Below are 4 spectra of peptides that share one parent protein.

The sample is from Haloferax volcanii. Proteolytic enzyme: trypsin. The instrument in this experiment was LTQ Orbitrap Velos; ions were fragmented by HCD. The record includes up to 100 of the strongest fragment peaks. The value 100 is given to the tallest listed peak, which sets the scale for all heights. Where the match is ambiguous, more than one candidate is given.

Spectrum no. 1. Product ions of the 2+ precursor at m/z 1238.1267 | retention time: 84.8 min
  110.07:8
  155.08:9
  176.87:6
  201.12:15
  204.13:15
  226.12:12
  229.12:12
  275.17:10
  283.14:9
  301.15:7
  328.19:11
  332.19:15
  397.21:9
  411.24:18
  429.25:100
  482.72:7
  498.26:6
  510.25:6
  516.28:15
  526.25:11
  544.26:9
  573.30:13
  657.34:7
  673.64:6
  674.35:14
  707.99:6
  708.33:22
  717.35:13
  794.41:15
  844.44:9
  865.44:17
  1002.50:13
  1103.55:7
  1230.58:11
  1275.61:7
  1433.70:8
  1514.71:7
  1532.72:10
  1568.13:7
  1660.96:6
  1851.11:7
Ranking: {"DIVSELHAHTGDASVVGITGSPGAGK": "99%"}
Fragment assignments: 110.07 is H immonium, 155.08 is internal-PG, 201.12 is a2, 204.13 is y2, 226.12 is internal-PGA, 229.12 is b2, 275.17 is y3, 283.14 is internal-PGAG, 328.19 is b3, 332.19 is y4, 397.21 is b4-H2O, 429.25 is y5, 498.26 is y6-H2O, 516.28 is y6, 526.25 is b5-H2O, 544.26 is b5, 573.30 is y7, 657.34 is b6, 674.35 is y8, 708.33 is b14-H2O++, 717.35 is b14++, 794.41 is b7, 844.44 is y10, 865.44 is b8, 1002.50 is b9, 1103.55 is b10, 1275.61 is b12, 1514.71 is b15-H2O, 1532.72 is b15

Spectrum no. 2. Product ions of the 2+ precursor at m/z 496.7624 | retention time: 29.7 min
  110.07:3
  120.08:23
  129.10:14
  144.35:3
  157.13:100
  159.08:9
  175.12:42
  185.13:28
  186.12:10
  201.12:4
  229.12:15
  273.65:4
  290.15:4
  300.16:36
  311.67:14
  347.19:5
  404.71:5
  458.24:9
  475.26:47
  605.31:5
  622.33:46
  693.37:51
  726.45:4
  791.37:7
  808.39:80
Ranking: {"ALDAFGKDR": "99%"}
Fragment assignments: 120.08 is F immonium, 157.13 is a2, 175.12 is y1, 185.13 is b2, 186.12 is internal-GK, 201.12 is internal-LD-CO, 229.12 is internal-LD, 290.15 is y2, 300.16 is b3, 311.67 is y5++, 347.19 is y6++, 404.71 is y7++, 458.24 is y4-NH3, 475.26 is y4, 605.31 is y5-NH3, 622.33 is y5, 693.37 is y6, 791.37 is y7-NH3, 808.39 is y7

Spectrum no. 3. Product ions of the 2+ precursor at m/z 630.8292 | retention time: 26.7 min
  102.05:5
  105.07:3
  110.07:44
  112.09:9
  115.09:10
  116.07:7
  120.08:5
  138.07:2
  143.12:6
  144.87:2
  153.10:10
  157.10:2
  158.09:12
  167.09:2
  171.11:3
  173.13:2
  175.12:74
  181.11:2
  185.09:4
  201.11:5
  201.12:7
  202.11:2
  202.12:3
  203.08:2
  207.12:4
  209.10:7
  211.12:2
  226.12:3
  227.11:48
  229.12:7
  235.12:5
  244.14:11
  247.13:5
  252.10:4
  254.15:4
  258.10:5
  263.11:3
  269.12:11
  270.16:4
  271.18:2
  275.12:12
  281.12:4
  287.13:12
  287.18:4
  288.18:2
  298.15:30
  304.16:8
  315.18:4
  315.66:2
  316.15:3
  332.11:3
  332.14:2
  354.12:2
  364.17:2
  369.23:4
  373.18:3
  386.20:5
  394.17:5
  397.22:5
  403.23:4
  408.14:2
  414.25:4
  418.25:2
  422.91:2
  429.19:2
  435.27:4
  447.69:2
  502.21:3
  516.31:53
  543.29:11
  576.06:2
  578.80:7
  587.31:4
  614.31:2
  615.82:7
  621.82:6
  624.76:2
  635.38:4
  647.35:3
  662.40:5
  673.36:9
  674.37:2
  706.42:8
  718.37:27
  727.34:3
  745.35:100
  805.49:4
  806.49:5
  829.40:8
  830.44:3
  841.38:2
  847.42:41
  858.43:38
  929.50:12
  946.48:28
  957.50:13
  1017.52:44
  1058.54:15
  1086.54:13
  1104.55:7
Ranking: {"SRAVESDLVER": "99%"}
Fragment assignments: 102.05 is E immonium, 112.09 is R-NH3 immonium, 143.12 is internal-AV-CO, 158.09 is y1-NH3, 171.11 is internal-AV, 175.12 is y1, 201.12 is internal-VE-CO, 227.11 is b2-NH3, 229.12 is internal-VE, 244.14 is b2, 287.13 is y2-NH3, 287.18 is a3, 298.15 is b3-NH3, 304.16 is y2, 315.18 is b3, 315.66 is b6++, 332.11 is internal-ESD, 364.17 is b7-H2O++, 373.18 is b7++, 386.20 is y3-NH3, 397.22 is b4-NH3, 403.23 is y3, 414.25 is b4, 516.31 is y4, 543.29 is b5, 578.80 is y10-NH3++, 614.31 is y5-NH3, 621.82 is precursor-H2O++, 718.37 is y6, 727.34 is b7-H2O, 745.35 is b7, 829.40 is y7-H2O, 830.44 is a8, 847.42 is y7, 858.43 is b8, 929.50 is a9, 946.48 is y8, 957.50 is b9, 1017.52 is y9, 1058.54 is a10, 1086.54 is b10

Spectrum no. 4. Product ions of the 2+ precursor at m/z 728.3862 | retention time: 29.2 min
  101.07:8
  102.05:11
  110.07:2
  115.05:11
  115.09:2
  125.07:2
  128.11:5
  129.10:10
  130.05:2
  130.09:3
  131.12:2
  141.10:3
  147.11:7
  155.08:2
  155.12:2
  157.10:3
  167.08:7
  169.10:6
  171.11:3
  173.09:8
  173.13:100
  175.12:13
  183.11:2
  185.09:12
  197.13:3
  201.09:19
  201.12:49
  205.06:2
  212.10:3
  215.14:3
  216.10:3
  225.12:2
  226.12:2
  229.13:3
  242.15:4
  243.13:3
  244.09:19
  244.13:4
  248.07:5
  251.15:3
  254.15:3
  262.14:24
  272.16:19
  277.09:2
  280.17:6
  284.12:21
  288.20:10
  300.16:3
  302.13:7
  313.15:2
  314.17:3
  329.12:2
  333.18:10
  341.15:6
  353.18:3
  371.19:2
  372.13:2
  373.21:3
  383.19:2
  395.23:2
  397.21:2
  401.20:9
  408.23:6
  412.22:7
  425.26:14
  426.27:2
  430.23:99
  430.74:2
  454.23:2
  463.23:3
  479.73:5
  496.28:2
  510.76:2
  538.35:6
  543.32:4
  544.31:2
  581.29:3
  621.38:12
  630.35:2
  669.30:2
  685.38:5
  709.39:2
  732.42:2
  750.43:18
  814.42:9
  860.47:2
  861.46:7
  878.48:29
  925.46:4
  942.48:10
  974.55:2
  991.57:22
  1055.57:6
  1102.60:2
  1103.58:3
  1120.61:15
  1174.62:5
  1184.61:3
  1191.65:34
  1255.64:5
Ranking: {"TVAELQEM[Oxidation]IHLR": "99%"}
Fragment assignments: 101.07 is Q immonium, 102.05 is E immonium, 110.07 is H immonium, 173.13 is a2, 175.12 is y1, 183.11 is b2-H2O, 201.12 is b2, 254.15 is b3-H2O, 272.16 is b3, 288.20 is y2, 300.16 is internal-VAE, 314.17 is internal-AEL, 353.18 is internal-ELQ-H2O, 371.19 is internal-ELQ, 373.21 is a4, 383.19 is b4-H2O, 401.20 is b4, 408.23 is y3-NH3, 425.26 is y3, 463.23 is y7-NH3++, 496.28 is b5-H2O, 538.35 is y4, 621.38 is y5-CH4SO, 685.38 is y5, 750.43 is y6-CH4SO, 814.42 is y6, 878.48 is y7-CH4SO, 925.46 is y7-NH3, 942.48 is y7, 991.57 is y8-CH4SO, 1055.57 is y8, 1120.61 is y9-CH4SO, 1184.61 is y9, 1191.65 is y10-CH4SO, 1255.64 is y10

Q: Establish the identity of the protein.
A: Methylmalonyl Co-A mutase-associated GTPase MeaB (meaB, A0A558G8S4).

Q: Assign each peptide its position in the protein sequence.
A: SRAVESDLVER (2-12), DIVSELHAHTGDASVVGITGSPGAGK (37-62), ALDAFGKDR (136-144), TVAELQEMIHLR (205-216).

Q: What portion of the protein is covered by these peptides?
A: The coverage comes to 58 of 370 residues, or 16%.